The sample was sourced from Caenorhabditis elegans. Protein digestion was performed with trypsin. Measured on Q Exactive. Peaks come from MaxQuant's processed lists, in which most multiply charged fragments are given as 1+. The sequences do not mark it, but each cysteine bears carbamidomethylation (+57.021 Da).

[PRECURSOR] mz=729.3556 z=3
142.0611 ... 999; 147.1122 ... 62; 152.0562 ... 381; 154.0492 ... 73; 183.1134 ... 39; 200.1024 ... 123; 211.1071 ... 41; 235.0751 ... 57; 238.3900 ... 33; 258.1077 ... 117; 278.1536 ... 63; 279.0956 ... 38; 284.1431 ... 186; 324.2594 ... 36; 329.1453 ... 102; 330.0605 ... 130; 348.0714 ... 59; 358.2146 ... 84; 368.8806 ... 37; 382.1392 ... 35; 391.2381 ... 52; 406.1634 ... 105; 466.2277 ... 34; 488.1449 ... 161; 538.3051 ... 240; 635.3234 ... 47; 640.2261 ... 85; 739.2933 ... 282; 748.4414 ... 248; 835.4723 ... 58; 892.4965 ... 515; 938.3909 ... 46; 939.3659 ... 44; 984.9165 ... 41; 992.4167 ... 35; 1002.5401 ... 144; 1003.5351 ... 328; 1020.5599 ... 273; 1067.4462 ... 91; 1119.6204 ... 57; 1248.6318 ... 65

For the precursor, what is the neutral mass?
By the relation M = (m/z − 1.00728) × 3, M is 2185.045 Da.

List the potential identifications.
SM(+15.99)FEEVAQEVQGSPIFLMK
ID confidence: confident, 99%

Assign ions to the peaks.
147.1122 y1 +K
278.1536 y2 +M
391.2381 y3 +L
538.3051 y4 +F
748.4414 y6 +PI
835.4723 y7 +S
892.4965 y8 +G
1020.5599 y9 +Q
1119.6204 y10 +V
235.0751 b2 +SM(+15.99)
382.1392 b3 +F
640.2261 b5 +EE
739.2933 b6 +V
938.3909 b8 +AQ
1067.4462 b9 +E
1002.5401 y9-H2O
1003.5351 y9-NH3
200.1024 int AQ
258.1077 int QE
329.1453 int AQE
358.2146 int PIF
406.1634 int FEE

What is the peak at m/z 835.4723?
m/z: 835.4723 | Ion: y7 | Description: the last 7 residues (SPIFLMK), charge 1+

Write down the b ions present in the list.
b2, b3, b5, b6, b8 and b9.

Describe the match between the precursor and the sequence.
Calculated m/z 729.3551 implies an error of +0.7 ppm.